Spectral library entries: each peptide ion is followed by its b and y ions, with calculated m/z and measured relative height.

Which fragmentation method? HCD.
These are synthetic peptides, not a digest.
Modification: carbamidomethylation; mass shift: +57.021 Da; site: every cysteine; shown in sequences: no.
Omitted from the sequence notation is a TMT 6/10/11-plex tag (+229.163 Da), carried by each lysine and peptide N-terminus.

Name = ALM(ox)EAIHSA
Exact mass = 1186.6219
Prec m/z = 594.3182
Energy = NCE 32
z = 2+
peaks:
177.087;6 "y2",
301.207;6 "b1",
314.146;100 "y3",
414.291;7 "b2",
427.230;7 "y4",
498.267;4 "y5",
506.278;81 "b7²⁺",
549.794;40 "b8²⁺",
561.327;6 "b3",
690.369;24 "b4",
761.406;68 "b5",
874.491;97 "b6",
1011.549;1 "b7"

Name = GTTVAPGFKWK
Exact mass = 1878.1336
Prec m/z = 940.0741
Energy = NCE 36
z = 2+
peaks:
287.192;9 "b1",
376.276;35 "y1",
388.239;16 "b2",
489.287;44 "b3",
562.355;23 "y2",
588.355;66 "b4",
610.881;30 "y6²⁺",
646.400;14 "y7²⁺",
659.393;77 "b5",
746.458;4 "y9²⁺",
752.440;5 "b10²⁺",
813.467;5 "b7",
919.613;12 "y3",
1066.681;13 "y4",
1123.703;13 "y5",
1220.756;100 "y6",
1291.793;41 "y7",
1317.793;9 "b9",
1390.861;6 "y8",
1491.909;5 "y9"

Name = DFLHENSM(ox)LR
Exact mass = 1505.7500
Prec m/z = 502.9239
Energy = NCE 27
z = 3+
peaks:
175.119;15 "y1",
288.203;3 "y2",
345.197;12 "b1",
371.708;74 "b4²⁺",
436.229;55 "b5²⁺",
451.711;39 "y7²⁺",
492.266;30 "b2",
493.251;20 "b6²⁺",
522.270;11 "y4",
536.767;7 "b7²⁺",
581.787;6 "y9²⁺",
605.350;100 "b3",
610.284;5 "b8²⁺",
636.313;38 "y5",
666.826;4 "b9²⁺",
742.409;6 "b4",
765.356;45 "y6",
902.415;4 "y7"

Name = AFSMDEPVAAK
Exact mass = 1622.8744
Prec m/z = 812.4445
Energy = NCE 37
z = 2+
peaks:
301.207;56 "b1",
376.276;49 "y1",
447.313;39 "y2",
448.276;31 "b2",
518.350;46 "y3",
535.308;30 "b3",
617.418;7 "y4",
666.348;13 "b4",
714.471;67 "y5",
781.375;100 "b5",
843.514;26 "y6",
910.418;53 "b6",
958.541;10 "y7",
1007.471;12 "b7",
1089.581;7 "y8",
1106.539;18 "b8",
1176.613;10 "y9",
1177.576;17 "b9",
1248.613;7 "b10",
1323.682;8 "y10"

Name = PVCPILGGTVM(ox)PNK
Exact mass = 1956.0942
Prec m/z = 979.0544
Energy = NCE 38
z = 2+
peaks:
327.223;7 "b1",
376.276;41 "y1",
426.291;73 "b2",
490.319;5 "y2",
586.322;79 "b3",
587.371;100 "y3",
683.375;7 "b4",
734.407;4 "y4",
796.459;35 "b5",
909.543;22 "b6",
934.523;1 "y6",
966.564;8 "b7",
1023.586;7 "b8",
1048.566;4 "y8",
1124.634;11 "b9",
1223.702;7 "b10",
1371.787;2 "y11"

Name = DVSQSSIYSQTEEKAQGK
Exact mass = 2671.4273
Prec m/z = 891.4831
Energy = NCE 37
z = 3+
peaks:
345.197;100 "b1",
376.276;23 "y1",
433.297;52 "y2",
444.266;51 "b2",
495.329;46 "y5²⁺",
531.298;36 "b3",
559.850;37 "y6²⁺",
561.356;37 "y3",
624.372;11 "y7²⁺",
632.393;59 "y4",
659.356;35 "b4",
674.895;27 "y8²⁺",
738.925;9 "y9²⁺",
746.388;34 "b5",
782.441;30 "y10²⁺",
833.420;55 "b6",
863.972;31 "y11²⁺",
920.514;11 "y12²⁺",
946.504;38 "b7",
964.030;12 "y13²⁺",
989.651;16 "y5",
1007.547;18 "y14²⁺",
1021.028;18 "b14²⁺",
1056.547;11 "b15²⁺",
1071.576;7 "y15²⁺",
1109.568;22 "b8",
1115.092;24 "y16²⁺",
1118.693;9 "y6",
1120.576;9 "b16²⁺",
1164.626;10 "y17²⁺",
1196.600;10 "b9",
1247.736;8 "y7",
1324.658;5 "b10",
1348.784;7 "y8",
1554.749;4 "b12",
1726.938;4 "y11"

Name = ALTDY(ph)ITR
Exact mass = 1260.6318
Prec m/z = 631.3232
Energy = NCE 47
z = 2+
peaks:
175.119;74 "y1",
276.167;18 "y2",
301.207;55 "b1",
389.251;6 "y3",
414.291;23 "b2",
515.339;9 "b3",
630.366;100 "b4",
632.280;25 "y4",
747.307;3 "y5",
848.355;4 "y6",
873.396;10 "b5",
961.439;2 "y7"

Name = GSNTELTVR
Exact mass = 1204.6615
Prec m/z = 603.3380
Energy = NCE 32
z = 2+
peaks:
175.119;100 "y1",
274.187;4 "y2",
287.192;10 "b1",
374.224;5 "b2",
375.235;6 "y3",
488.267;3 "b3",
488.319;37 "y4",
589.314;14 "b4",
718.357;70 "b5",
831.441;42 "b6",
832.452;16 "y7",
932.489;51 "b7",
1031.557;37 "b8"

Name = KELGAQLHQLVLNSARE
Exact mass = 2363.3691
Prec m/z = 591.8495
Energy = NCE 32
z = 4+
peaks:
294.218;1 "b1²⁺",
358.739;4 "b2²⁺",
375.199;2 "y3",
415.281;2 "b3²⁺",
443.792;2 "b4²⁺",
445.943;30 "b8³⁺",
462.231;5 "y4",
479.310;22 "b5²⁺",
488.629;100 "b9³⁺",
515.288;1 "y9²⁺",
526.324;40 "b10³⁺",
543.340;65 "b6²⁺",
559.347;16 "b11³⁺",
576.274;18 "y5",
583.817;6 "y10²⁺",
597.042;2 "b12³⁺",
599.882;75 "b7²⁺",
635.056;2 "b13³⁺",
668.411;27 "b8²⁺",
689.358;39 "y6",
732.440;3 "b9²⁺",
788.426;35 "y7",
901.510;29 "y8",
1029.569;14 "y9",
1085.672;2 "b6",
1166.628;1 "y10",
1198.756;2 "b7"